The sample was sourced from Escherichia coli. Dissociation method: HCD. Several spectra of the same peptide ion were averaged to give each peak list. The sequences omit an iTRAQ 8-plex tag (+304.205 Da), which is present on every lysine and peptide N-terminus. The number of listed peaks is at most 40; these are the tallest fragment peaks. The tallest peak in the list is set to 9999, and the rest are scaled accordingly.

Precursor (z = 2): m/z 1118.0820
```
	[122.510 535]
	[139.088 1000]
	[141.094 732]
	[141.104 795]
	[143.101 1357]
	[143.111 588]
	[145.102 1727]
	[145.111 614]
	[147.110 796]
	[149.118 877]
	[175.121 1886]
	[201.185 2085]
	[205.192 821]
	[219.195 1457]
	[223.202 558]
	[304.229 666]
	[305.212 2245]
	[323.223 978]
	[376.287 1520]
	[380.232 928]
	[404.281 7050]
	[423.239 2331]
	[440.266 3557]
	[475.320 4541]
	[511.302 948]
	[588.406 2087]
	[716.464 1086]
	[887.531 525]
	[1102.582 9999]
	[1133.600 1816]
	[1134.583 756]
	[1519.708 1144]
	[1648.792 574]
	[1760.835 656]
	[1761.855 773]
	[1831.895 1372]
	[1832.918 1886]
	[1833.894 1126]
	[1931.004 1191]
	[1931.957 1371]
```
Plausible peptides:
1. VALQGNMDPSMLYAPPAR [99%]
Elemental formula: C91[13C]7H159N26[15N]O28S2
Explained intensity: 70%
Explained peaks: y1 = 175.121 | tag ion = 305.212 | a1 = 376.287 | b1 = 404.281 | y4-NH3 = 423.239 | y4 = 440.266 | b2 = 475.320 | y5 = 511.302 | b3 = 588.406 | b4 = 716.464 | b6 = 887.531 | y10 = 1102.582 | b8 = 1133.600 | y14 = 1519.708 | y16 = 1760.835 | y16 isotope = 1761.855 | y17 = 1831.895 | y17 isotope = 1832.918 | y17 2nd isotope = 1833.894